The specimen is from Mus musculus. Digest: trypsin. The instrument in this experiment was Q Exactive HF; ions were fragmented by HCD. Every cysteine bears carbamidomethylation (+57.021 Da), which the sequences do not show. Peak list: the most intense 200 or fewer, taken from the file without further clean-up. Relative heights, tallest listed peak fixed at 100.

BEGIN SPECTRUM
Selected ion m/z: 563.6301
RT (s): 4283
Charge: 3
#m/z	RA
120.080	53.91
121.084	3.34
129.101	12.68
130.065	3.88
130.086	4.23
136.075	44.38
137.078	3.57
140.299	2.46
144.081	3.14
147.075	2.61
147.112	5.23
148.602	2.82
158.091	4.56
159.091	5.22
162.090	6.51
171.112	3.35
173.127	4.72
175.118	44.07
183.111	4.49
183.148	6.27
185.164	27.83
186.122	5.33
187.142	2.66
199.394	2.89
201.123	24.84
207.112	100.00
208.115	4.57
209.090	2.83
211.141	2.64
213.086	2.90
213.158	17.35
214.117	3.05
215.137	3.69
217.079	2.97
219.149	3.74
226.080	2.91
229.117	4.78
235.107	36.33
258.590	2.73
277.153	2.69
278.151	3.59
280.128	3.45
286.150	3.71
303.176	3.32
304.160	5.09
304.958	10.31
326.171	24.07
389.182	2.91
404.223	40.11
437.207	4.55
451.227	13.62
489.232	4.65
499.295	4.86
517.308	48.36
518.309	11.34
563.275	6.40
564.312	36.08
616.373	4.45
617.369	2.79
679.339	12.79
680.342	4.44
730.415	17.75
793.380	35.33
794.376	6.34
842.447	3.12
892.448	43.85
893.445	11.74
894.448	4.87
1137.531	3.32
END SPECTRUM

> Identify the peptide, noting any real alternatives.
{"LVEPLDYENVITQR": 0.99}

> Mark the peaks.
  175.118 y1
  303.176 y2
  404.223 y3
  517.308 y4
  616.373 y5
  730.415 y6
  213.158 b2
  158.091 y1-NH3
  286.150 y2-NH3
  499.295 y4-H2O
  185.164 a2
  326.171 VEP internal
  489.232 PLDY internal
  136.075 Imm-Y
  137.078 Imm-Y M+1
  518.309 y4 M+1

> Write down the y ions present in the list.
y1, y2, y3, y4, y5 and y6.

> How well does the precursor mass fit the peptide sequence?
Referenced to the computed m/z of 563.6333, the error is -5.7 ppm.

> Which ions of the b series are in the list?
b2.

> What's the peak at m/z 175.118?
For m/z 175.118, the assignment is y1: the last residue (R), charge 1+.